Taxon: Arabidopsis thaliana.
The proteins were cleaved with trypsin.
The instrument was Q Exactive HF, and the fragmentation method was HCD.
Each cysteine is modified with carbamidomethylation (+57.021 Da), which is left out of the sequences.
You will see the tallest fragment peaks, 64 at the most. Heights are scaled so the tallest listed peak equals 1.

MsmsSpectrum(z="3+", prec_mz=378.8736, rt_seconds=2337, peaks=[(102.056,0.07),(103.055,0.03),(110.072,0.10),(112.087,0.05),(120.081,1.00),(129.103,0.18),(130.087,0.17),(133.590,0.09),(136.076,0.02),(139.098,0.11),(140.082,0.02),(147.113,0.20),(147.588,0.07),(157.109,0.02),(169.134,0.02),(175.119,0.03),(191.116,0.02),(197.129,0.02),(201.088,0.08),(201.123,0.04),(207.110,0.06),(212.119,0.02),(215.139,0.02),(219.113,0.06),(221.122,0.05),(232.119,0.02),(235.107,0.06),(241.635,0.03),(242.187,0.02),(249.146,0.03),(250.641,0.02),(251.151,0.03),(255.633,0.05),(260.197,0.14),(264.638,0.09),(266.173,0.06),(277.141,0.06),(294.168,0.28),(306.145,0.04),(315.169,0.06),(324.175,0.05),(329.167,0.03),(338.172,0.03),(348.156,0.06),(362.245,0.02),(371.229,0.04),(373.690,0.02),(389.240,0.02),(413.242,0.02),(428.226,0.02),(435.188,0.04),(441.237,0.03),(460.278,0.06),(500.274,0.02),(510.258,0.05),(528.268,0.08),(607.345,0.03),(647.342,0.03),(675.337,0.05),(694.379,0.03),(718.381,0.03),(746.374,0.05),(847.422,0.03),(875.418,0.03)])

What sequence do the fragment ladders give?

From precursor m/z 378.8736 and charge 3+, the neutral mass comes to 1133.599 Da.

y series, reading in from the C-terminus, initial value water plus a proton (19.018):
y1 147.113: +128.095 = K
y2 260.197: +113.084 = L/I
y3 389.240: +129.043 = E
y4 460.278: +71.038 = A
y5 607.345: +147.067 = F
y6 694.379: +87.034 = S
Remainder from the last y ion to MH+: 440.23 = a stretch of undetermined residues

b series, N-terminal end first, starting from the mass of a proton (1.007):
b2 294.168: +293.161 = a gap that may be H + R (this step gives no order)
b3 441.237: +147.069 = F
b4 528.268: +87.031 = S
b5 675.337: +147.069 = F
b6 746.374: +71.037 = A
b7 875.418: +129.044 = E
Remaining mass between the last b ion and MH+ - H2O: 241.18 = a gap that may be K + L/I (this step gives no order)

What the steps support is [293.161]FSFAELK; they leave the rest open. L is written for L/I.

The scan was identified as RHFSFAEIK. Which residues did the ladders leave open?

RH accounts for the 293.161 gap (calc. 293.160).
Whole peptide: calculated 1133.598 Da, measured 1133.599.

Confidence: 99%
Labelled peaks: [(102.056, "E immonium"), (110.072, "H immonium"), (112.087, "R-NH3 immonium"), (120.081, "F immonium"), (129.103, "y1-H2O"), (130.087, "y1-NH3"), (147.113, "y1"), (147.588, "b2++"), (201.088, "internal-AE"), (212.119, "b3-H2O++"), (219.113, "internal-FA"), (221.122, "b3++"), (235.107, "internal-FS"), (242.187, "y2-H2O"), (255.633, "b4-H2O++"), (260.197, "y2"), (264.638, "b4++"), (266.173, "a2"), (277.141, "b2-NH3"), (294.168, "b2"), (306.145, "internal-SFA"), (329.167, "b5-H2O++"), (338.172, "b5++"), (348.156, "internal-FAE"), (371.229, "y3-H2O"), (373.690, "b6++"), (389.240, "y3"), (413.242, "a3"), (435.188, "internal-SFAE"), (441.237, "b3"), (460.278, "y4"), (500.274, "a4"), (510.258, "b4-H2O"), (528.268, "b4"), (607.345, "y5"), (647.342, "a5"), (675.337, "b5"), (694.379, "y6"), (718.381, "a6"), (746.374, "b6"), (847.422, "a7"), (875.418, "b7")]